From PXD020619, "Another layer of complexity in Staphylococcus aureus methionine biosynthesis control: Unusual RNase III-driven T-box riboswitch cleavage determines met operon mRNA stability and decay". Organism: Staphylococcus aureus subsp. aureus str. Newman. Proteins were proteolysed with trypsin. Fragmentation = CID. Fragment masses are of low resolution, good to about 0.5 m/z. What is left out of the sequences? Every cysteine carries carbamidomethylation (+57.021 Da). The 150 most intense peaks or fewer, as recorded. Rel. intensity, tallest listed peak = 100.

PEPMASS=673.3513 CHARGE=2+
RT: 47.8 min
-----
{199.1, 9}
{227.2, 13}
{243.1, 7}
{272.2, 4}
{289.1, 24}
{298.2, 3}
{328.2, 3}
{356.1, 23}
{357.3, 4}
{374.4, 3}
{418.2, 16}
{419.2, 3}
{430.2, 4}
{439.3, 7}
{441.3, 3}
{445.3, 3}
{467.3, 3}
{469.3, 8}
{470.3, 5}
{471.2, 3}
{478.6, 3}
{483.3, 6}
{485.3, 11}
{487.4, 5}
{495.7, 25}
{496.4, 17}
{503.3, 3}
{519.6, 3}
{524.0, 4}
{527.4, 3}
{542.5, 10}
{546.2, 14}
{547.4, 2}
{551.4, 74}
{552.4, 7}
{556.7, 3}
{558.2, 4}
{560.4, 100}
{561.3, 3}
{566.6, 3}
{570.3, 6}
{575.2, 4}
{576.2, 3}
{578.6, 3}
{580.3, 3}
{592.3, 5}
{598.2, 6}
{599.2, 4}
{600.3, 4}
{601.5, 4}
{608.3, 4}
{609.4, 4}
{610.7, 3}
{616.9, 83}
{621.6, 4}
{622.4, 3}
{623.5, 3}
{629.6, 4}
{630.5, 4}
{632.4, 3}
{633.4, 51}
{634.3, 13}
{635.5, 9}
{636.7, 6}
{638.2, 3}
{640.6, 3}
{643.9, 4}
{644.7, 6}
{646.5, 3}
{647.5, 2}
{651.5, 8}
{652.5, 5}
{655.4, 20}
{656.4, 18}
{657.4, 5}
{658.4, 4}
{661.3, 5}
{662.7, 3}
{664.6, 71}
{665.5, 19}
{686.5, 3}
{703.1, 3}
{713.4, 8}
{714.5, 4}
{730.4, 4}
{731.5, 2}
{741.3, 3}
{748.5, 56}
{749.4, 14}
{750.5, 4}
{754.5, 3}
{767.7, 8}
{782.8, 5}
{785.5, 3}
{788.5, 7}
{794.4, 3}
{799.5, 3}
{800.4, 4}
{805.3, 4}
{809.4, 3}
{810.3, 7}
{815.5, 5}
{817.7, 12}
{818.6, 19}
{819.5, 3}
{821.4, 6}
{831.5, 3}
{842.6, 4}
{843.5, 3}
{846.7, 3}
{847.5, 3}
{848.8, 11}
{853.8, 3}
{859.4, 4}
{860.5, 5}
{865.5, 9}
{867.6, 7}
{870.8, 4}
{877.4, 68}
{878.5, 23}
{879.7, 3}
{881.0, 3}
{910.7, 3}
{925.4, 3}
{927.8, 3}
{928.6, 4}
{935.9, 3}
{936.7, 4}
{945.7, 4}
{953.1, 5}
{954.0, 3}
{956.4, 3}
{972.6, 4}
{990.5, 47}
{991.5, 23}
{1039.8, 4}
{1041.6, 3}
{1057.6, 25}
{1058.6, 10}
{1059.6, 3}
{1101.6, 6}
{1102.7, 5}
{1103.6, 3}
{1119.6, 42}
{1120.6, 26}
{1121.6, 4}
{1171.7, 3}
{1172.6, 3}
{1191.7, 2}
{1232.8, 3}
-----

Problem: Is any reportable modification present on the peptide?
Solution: Nope.

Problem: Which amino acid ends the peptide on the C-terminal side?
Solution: That is arginine (R).

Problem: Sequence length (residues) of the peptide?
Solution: It contains 11 residues.

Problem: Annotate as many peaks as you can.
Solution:
| m/z | ion |
|---|---|
| 289.1 | y2 |
| 418.2 | y3 |
| 633.4 | y5 |
| 748.5 | y6 |
| 877.4 | y7 |
| 990.5 | y8 |
| 495.7 | y8++ |
| 1119.6 | y9 |
| 560.4 | y9++ |
| 616.9 | y10++ |
| 227.2 | b2 |
| 356.1 | b3 |
| 469.3 | b4 |
| 713.4 | b6 |
| 800.4 | b7 |
| 928.6 | b8 |
| 1057.6 | b9 |
| 1171.7 | b10 |
| 272.2 | y2-NH3 |
| 730.4 | y6-H2O |
| 859.4 | y7-H2O |
| 860.5 | y7-NH3 |
| 551.4 | y9-H2O++ |
| 199.1 | a2 |
| 441.3 | a4 |
| 664.6 | prec-H2O++ |
| 357.3 | b3 13C |
| 419.2 | y3 13C |
| 634.3 | y5 13C |
| 714.5 | b6 13C |
| 749.4 | y6 13C |
| 878.5 | y7 13C |
| 991.5 | y8 13C |
| 1058.6 | b9 13C |
| 1120.6 | y9 13C |

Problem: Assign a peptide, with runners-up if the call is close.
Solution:
1. ILELEDSKENR (secure)